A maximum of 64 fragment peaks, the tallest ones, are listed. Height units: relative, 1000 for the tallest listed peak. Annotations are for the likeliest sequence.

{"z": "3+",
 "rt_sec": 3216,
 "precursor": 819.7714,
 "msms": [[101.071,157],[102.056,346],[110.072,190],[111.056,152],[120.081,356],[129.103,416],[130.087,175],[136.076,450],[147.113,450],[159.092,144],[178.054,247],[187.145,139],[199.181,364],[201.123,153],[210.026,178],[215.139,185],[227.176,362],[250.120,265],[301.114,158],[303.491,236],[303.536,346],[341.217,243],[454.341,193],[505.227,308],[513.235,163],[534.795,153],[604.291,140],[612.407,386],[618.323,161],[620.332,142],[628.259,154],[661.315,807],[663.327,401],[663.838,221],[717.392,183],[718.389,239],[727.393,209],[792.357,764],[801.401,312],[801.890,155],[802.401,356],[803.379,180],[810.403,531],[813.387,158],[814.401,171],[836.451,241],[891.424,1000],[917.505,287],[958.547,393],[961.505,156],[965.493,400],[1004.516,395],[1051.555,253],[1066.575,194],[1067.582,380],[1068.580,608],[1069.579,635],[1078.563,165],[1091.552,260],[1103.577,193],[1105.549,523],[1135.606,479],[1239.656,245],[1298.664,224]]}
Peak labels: y(1) at 147.113; y(4) at 505.227; y(5) at 604.291; y(6) at 661.315; y(7) at 792.357; y(8) at 891.424; y(9) at 1004.516; y(10) at 1105.549; b(4) at 454.341; b(6) at 612.407; b(12) at 1239.656; b(12)^2 at 620.332; b(14)^2 at 727.393; y(1)-H2O at 129.103; y(1)-NH3 at 130.087; b(14)-H2O^2 at 718.389; int PATNED at 628.259; immonium E at 102.056
Call: KVIISAPATNEDITIVMGVNEDK
How sure: high
Modifications: none
Share of listed intensity explained: 36%
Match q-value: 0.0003
Source protein: Glyceraldehyde-3-phosphate dehydrogenase (gap, A0ABT6TRD7)
Residues: 116-138
Measured neutral mass: 2456.292 Da

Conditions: Organism of origin: Cohnella sp. Recorded for this sample: strain: 56 VKM B-36720; genome: JAZDQE000000000; material: culture supernatant (secretome); extract: in-gel tryptic digest. Digestion was done with trypsin. The mass spectrometer used was Q Exactive HF, with HCD as the fragmentation method.